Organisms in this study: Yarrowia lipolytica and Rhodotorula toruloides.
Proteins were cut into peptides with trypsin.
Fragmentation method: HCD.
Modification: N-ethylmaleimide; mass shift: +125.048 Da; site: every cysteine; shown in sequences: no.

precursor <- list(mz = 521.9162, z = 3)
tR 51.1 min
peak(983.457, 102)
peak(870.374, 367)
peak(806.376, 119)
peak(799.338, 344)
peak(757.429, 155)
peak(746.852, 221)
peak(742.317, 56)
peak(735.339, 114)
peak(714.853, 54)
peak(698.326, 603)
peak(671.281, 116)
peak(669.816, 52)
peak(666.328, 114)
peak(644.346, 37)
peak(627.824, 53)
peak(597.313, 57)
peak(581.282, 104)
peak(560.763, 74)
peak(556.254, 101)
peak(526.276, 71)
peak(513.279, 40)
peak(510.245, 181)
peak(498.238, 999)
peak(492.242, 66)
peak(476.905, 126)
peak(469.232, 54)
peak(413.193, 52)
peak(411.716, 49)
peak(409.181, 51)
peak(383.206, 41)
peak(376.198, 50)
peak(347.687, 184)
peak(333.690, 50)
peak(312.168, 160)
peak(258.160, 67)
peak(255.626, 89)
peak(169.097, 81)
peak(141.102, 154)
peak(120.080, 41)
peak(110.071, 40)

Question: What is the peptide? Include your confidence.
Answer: APGFAHLAGADFM(+15.99)SR
Match probability: 99%
Alternatives: none found

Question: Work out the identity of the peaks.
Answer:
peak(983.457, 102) y9
peak(870.374, 367) y8
peak(806.376, 119) y8-CH4SO
peak(799.338, 344) y7
peak(757.429, 155) none
peak(746.852, 221) y14++
peak(742.317, 56) y6
peak(735.339, 114) y7-CH4SO
peak(714.853, 54) y14-CH4SO++
peak(698.326, 603) y13++
peak(671.281, 116) y5
peak(669.816, 52) y12++
peak(666.328, 114) y13-CH4SO++
peak(644.346, 37) none
peak(627.824, 53) none
peak(597.313, 57) none
peak(581.282, 104) b6
peak(560.763, 74) y10++
peak(556.254, 101) y4
peak(526.276, 71) none
peak(513.279, 40) none
peak(510.245, 181) internal-PGFAH
peak(498.238, 999) y14+++
peak(492.242, 66) none
peak(476.905, 126) none
peak(469.232, 54) none
peak(413.193, 52) internal-GFAH
peak(411.716, 49) b9++
peak(409.181, 51) y3
peak(383.206, 41) b8++
peak(376.198, 50) none
peak(347.687, 184) b7++
peak(333.690, 50) none
peak(312.168, 160) none
peak(258.160, 67) none
peak(255.626, 89) none
peak(169.097, 81) b2
peak(141.102, 154) a2
peak(120.080, 41) imm. F
peak(110.071, 40) imm. H